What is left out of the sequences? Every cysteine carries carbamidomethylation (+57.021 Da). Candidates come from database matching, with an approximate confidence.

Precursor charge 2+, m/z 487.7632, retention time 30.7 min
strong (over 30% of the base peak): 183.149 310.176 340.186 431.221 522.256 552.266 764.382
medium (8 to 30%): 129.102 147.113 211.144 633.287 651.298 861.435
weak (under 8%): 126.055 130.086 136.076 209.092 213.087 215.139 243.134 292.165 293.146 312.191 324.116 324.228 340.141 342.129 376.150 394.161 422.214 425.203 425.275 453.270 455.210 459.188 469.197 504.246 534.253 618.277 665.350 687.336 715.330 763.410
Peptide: IPLEPDYK - 0.99
PTMs: none | Elemental formula: C46H71N9O14 | Bond coverage: 7 of 7 | Precursor neutral mass: 973.512 Da | Order taken from the database: none
Ions assigned:
  129.102 y1-H2O
  130.086 y1-NH3
  136.076 Y immonium
  147.113 y1
  183.149 a2
  211.144 b2
  213.087 internal-PD
  215.139 internal-LE-CO
  243.134 internal-LE
  292.165 y2-H2O
  293.146 y2-NH3
  310.176 y2
  324.116 internal-EPD-H2O
  324.228 b3
  340.186 internal-PLE
  342.129 internal-EPD
  376.150 internal-PDY
  422.214 y7-H2O^2+
  425.203 y3
  425.275 a4
  431.221 y7^2+
  453.270 b4
  455.210 internal-LEPD
  504.246 y4-H2O
  522.256 y4
  552.266 internal-PLEPD
  633.287 y5-H2O
  651.298 y5
  665.350 b6
  715.330 internal-PLEPDY
  764.382 y6
  861.435 y7

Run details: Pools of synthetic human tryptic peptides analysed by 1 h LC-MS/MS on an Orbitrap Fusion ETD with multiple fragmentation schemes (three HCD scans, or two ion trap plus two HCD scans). The sample: run type: standard. Dissociation method: HCD. Sample: chemically synthesised peptides.